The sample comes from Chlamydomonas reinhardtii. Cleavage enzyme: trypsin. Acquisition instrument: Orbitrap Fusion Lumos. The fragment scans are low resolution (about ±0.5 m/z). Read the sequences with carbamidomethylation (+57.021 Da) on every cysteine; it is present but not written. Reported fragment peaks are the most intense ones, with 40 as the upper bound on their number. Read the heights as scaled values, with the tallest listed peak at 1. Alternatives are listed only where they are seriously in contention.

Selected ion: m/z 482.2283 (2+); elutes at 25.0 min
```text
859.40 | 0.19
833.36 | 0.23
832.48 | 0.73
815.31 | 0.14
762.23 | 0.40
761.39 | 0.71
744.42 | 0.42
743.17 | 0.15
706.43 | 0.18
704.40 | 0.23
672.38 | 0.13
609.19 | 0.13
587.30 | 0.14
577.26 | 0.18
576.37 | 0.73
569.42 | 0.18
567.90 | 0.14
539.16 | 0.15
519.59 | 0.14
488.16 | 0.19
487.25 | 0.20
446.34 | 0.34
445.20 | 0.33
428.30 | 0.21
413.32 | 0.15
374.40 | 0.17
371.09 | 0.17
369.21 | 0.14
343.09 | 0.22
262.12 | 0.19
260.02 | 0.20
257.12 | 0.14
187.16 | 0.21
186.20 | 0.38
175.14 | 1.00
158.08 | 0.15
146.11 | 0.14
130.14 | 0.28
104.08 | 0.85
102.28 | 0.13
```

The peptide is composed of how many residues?
Its length is 9 residues.

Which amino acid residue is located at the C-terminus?
Arginine, written R.

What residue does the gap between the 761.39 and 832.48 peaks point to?
A difference of 71.09 is observed; it matches alanine (A), residue mass 71.04.

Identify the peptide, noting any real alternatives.
MAGQMGNVR - 0.99

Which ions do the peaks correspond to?
445.20 y4, 576.37 y5, 704.40 y6, 761.39 y7, 832.48 y8, 260.02 b3, 158.08 y1-17, 257.12 y2-17, 428.30 y4-17, 744.42 y7-17, 672.38 b7-18, 175.14 y1 or a2, 577.26 y5 isotope, 762.23 y7 isotope, 833.36 y8 isotope